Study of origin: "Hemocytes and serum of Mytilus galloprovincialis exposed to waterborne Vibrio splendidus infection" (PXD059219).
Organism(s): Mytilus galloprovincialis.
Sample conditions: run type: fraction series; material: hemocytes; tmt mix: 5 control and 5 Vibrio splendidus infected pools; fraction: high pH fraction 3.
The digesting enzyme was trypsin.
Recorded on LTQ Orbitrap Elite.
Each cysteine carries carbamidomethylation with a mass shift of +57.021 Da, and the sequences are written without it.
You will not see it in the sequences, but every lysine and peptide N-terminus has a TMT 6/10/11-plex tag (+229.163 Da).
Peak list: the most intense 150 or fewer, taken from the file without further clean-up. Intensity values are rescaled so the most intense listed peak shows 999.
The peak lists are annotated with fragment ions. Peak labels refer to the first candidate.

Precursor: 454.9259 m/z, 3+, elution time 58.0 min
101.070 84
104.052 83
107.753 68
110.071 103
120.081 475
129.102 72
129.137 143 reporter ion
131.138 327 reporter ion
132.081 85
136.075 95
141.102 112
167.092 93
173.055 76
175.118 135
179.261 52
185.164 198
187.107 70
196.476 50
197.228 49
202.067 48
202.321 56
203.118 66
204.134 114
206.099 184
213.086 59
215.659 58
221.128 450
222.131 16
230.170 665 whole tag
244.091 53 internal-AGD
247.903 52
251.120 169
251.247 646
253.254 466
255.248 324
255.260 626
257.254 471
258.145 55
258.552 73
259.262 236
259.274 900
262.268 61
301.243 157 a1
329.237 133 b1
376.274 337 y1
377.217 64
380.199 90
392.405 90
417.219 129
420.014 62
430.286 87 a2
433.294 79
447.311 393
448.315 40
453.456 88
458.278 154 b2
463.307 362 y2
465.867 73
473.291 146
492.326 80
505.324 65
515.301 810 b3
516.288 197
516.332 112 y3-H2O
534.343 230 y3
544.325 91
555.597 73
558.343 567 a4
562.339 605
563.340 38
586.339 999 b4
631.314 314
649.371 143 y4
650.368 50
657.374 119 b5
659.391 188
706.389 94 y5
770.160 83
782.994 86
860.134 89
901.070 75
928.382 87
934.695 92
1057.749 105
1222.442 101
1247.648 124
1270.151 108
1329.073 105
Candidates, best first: {"VEGAAGDASK": "confident, 99%"}
Intensity explained: 33%
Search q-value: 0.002
Order not fixed by the main ion series: none